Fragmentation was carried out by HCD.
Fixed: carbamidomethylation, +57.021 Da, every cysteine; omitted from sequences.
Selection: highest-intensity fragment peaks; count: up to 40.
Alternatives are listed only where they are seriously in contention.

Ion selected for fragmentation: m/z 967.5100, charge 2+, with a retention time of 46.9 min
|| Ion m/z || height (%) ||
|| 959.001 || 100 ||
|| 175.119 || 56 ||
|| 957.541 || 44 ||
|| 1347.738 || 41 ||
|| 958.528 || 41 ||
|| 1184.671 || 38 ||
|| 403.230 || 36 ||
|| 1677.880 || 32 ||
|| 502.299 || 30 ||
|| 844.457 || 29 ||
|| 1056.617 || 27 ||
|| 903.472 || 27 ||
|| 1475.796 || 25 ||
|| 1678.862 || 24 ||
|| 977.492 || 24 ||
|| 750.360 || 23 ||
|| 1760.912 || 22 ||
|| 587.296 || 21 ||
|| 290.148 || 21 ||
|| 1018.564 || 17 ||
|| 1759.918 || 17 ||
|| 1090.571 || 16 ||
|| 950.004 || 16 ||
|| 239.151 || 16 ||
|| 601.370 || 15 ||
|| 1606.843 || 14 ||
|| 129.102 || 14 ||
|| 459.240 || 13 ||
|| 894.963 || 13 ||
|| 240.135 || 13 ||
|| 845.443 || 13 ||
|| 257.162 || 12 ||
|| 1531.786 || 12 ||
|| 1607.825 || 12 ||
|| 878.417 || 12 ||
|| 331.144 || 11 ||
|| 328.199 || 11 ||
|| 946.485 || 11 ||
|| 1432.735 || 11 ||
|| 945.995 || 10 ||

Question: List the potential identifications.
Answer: KQAMQYQVLNEVVIDR (confident)

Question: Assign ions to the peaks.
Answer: y1 at 175.119, b2-H2O at 239.151, b2-NH3 at 240.135, b2 at 257.162, y2 at 290.148, b3 at 328.199, internal QAM at 331.144, y3 at 403.230, b4 at 459.240, y4 at 502.299, b5 at 587.296, y5 at 601.370, b6 at 750.360, y7 at 844.457, b7 at 878.417, y15-NH3^2+ at 894.963, y15^2+ at 903.472, y8 at 957.541, precursor-NH3^2+ at 959.001, b8 at 977.492, y9 at 1056.617, b9 at 1090.571, y10 at 1184.671, y11 at 1347.738, b12 at 1432.735, y12 at 1475.796, b13 at 1531.786, y13 at 1606.843, y14 at 1677.880, b15 at 1759.918, b15 M+1 at 1760.912